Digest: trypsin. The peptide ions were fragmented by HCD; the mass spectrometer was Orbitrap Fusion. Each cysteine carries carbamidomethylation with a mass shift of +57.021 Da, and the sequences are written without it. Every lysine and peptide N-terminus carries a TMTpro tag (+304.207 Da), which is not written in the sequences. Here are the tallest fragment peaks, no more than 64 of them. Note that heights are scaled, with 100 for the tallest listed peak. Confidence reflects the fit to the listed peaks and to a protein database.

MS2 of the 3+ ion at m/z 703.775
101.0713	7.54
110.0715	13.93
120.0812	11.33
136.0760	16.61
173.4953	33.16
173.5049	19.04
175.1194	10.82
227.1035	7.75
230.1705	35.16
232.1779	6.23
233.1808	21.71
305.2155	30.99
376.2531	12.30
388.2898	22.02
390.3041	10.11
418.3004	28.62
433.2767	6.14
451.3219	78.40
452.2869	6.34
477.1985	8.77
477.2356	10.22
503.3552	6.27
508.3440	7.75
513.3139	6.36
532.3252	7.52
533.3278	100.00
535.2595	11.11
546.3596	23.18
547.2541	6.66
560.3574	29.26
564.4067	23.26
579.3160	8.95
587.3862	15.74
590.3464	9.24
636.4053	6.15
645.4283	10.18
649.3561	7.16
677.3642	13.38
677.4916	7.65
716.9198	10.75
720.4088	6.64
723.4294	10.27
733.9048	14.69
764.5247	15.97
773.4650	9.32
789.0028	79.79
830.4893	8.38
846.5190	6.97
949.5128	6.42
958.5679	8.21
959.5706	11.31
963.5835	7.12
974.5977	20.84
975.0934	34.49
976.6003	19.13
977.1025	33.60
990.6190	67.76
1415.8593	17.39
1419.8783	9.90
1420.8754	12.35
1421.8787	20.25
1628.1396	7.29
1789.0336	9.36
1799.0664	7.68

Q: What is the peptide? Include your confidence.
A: LDPGKPESILK (confidence 0.99)

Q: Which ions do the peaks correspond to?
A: internal PE 227.1035, intact tag 305.2155, a1 390.3041, b1 418.3004, y1 451.3219, b2 533.3278, b5++ 560.3574, y2 564.4067, internal PGK 587.3862, y3 677.4916, b8++ 716.9198, y4 764.5247, b9++ 773.4650, y9++ 789.0028, y10++ 846.5190, y6 990.6190

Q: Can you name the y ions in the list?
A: y1, y2, y3, y4, y6, y9 and y10.

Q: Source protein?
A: LRP chaperone MESD (Mesd, Q9ERE7), residues 87 to 97.

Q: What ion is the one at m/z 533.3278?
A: Ion: b2. m/z: 533.3278. Corresponds to the first 2 residues (LD), charge 1+.

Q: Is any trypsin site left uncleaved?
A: Zero.